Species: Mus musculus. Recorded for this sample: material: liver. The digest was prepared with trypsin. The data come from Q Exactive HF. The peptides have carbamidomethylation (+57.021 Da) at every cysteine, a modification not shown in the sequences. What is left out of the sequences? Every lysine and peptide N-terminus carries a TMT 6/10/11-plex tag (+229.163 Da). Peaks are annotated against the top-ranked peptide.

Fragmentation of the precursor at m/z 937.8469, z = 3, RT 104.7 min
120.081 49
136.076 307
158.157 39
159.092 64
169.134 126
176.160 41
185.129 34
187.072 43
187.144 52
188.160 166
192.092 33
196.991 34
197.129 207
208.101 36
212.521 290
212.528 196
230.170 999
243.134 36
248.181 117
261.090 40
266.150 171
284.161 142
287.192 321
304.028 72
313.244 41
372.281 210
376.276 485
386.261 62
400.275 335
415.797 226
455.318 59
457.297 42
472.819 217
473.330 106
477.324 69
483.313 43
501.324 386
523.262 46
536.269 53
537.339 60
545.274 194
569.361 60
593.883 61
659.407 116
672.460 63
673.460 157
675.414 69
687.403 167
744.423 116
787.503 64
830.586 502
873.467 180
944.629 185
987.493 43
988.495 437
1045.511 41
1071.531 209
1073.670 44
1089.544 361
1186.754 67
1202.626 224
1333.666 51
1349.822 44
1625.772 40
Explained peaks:
y1 376.28
y3 830.59
y3²⁺ 415.80
y4 944.63
y4²⁺ 472.82
y5 1073.67
y5²⁺ 537.34
y6 1186.75
y6²⁺ 593.88
y7 1349.82
y7²⁺ 675.41
b1 287.19
b2 400.28
b3 501.32
b4 687.40
b5 744.42
b6 873.47
b7 988.50
b8 1089.54
b9 1202.63
b10 1333.67
b12 1625.77
b3-H2O 483.31
b8-H2O 1071.53
a2 372.28
a3 473.33
a4 659.41
internal-GE 187.07
internal-LE 243.13
internal-ME 261.09
internal-PK 455.32
internal-NPK 569.36
Y immonium 136.08
W immonium 159.09
whole tag 230.17
Suggested sequence: GITWGEDTLMEYLENPKK
Chance of being right: 99%
Explained intensity: 72%
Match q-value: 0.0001
Species: Mus musculus
Order not shown by the fragments: P16-K17